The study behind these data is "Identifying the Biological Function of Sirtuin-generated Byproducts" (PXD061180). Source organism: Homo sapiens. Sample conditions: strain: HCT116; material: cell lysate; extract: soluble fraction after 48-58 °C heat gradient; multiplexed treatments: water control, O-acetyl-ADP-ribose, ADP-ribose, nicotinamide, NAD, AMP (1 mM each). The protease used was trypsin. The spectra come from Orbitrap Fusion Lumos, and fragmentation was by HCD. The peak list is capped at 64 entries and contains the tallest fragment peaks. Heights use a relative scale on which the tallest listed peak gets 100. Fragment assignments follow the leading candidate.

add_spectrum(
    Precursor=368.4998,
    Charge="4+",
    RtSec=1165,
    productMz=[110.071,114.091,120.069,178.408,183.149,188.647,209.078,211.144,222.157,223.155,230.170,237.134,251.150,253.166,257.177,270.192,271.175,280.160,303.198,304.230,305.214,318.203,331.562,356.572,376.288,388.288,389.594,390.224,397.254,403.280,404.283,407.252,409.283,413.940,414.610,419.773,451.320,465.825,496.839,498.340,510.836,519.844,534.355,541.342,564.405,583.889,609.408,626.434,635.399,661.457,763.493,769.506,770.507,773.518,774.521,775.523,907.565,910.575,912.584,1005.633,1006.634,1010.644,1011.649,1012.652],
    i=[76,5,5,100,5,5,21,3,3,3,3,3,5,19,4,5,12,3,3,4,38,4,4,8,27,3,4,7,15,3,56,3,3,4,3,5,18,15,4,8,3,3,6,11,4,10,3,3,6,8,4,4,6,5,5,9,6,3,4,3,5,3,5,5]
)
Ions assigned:
immonium H	110.071
int. PL-CO	183.149
int. PL	211.144
int. HL-CO	223.155
int. HL	251.150
int. LR	270.192
b2^2	271.175
b5^3	303.198
cleaved tag	305.214
y6^3	356.572
a1	376.288
b4-NH3^2	397.254
b1	404.283
int. HLR	407.252
y4^2	409.283
y1	451.320
y5^2	465.825
b6^2	510.836
y6^2	534.355
b2	541.342
y2	564.405
a3	626.434
y3	661.457
First choice: [TMTpro]-VHLRPLK[TMTpro] 0.99
Precursor error: +0.6 ppm
Explained intensity: 51%
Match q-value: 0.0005
Source protein: Mitochondrial inner membrane m-AAA protease component AFG3L2 (AFG3L2, Q9Y4W6)
Location: 489-495
Protein's organism: Homo sapiens